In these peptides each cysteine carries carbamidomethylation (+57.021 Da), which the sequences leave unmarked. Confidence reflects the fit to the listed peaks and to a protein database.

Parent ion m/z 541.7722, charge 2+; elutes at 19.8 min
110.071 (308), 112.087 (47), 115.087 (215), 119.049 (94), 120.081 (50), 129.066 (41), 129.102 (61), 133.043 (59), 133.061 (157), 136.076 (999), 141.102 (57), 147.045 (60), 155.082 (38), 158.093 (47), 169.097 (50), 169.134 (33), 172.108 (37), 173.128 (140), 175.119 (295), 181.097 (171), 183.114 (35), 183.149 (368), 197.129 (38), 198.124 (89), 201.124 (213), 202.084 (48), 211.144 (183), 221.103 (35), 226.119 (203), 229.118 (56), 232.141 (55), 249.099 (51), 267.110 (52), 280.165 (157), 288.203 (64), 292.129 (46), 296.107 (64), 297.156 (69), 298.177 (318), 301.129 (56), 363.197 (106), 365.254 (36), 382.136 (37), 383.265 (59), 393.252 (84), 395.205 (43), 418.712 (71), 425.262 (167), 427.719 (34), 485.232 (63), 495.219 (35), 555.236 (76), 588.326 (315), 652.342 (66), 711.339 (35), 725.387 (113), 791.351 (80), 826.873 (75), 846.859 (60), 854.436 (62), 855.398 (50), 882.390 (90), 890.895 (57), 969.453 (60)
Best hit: LDEHYHIR, probability 0.99
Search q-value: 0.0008 | From protein: Apolipoprotein B-100 (APOB, P04114) | Location: 2212-2219 | Taxon: Homo sapiens | Specificity: one end was not made by the enzyme | Residues the ladder does not order: none
Identified fragments: y1 = 175.119, y2 = 288.203, y3 = 425.262, y4 = 588.326, y5 = 725.387, y5 2+ = 363.197, y6 = 854.436, y6 2+ = 427.719, y7 = 969.453, y7 2+ = 485.232, b2 = 229.118, b4 = 495.219, y1-NH3 = 158.093, y6-H2O 2+ = 418.712, a2 = 201.124, internal EH-H2O = 249.099, internal EH = 267.110, internal HY = 301.129, internal DEH = 382.136, H immonium = 110.071, R-NH3 immonium = 112.087, Y immonium = 136.076

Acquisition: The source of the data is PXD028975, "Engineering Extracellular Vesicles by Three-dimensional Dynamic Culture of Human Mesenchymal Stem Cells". This one is from Homo sapiens. Recorded for this sample: strain: primary bone marrow mesenchymal stem cells; material: extracellular vesicles from conditioned medium; treatment: 3D dynamic aggregate culture; medium: alpha-MEM with 10% EV-depleted fetal bovine serum; extract: PEG precipitation, S-trap digest, high pH reversed-phase fractionation. The peptides come from proteins digested with trypsin. The measurements were made on Q Exactive HF.